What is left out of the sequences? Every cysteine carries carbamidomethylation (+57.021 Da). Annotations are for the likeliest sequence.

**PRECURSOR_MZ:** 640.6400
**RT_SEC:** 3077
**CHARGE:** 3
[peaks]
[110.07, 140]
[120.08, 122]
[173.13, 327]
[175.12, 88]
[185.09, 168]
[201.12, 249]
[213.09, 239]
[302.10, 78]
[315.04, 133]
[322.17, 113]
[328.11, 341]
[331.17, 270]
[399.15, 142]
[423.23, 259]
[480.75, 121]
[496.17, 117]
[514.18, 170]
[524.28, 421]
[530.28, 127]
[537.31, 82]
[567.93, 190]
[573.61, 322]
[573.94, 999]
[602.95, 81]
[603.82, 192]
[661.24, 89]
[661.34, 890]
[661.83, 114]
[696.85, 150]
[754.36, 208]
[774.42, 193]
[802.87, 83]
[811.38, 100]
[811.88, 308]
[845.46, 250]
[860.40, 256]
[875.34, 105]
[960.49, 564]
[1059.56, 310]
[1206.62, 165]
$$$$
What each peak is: 175.12 [y1 +R]; 423.23 [y3 +FT]; 524.28 [y4 +T]; 661.34 [y5 +H]; 331.17 [y5++]; 774.42 [y6 +I]; 845.46 [y7 +A]; 960.49 [y8 +D]; 480.75 [y8++]; 1059.56 [y9 +V]; 530.28 [y9++]; 1206.62 [y10 +F]; 603.82 [y10++]; 696.85 [y12++ +AN[Deamidated]]; 754.36 [y13++ +D]; 811.88 [y14++ +D]; 860.40 [y15++ +P]; 573.94 [y15+++]; 602.95 [y16+++ +S]; 201.12 [b2 +LS]; 322.17 [y5-H2O++]; 802.87 [y14-H2O++]; 173.13 [a2]; 185.09 [SP internal]; 213.09 [PD internal]; 302.10 [DDA internal]; 328.11 [PDD internal]; 399.15 [PDDA internal]; 514.18 [PDDAN[Deamidated] internal]; 661.24 [PDDAN[Deamidated]F internal]; 110.07 [imm(H)]; 120.08 [imm(F)]
Peptide call: LSPDDAN[Deamidated]FVDAIHTFTR
ID confidence: firm
Elemental formula: C85H126N22O29
Source protein: Hepatic triacylglycerol lipase (LIPC, P11150)
Precursor neutral mass: 1918.898 Da
Residues whose order the peaks leave open: A6-N7, F15-T16

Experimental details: The sample comes from Homo sapiens. The proteins underwent trypsin digestion. Which fragmentation method? HCD.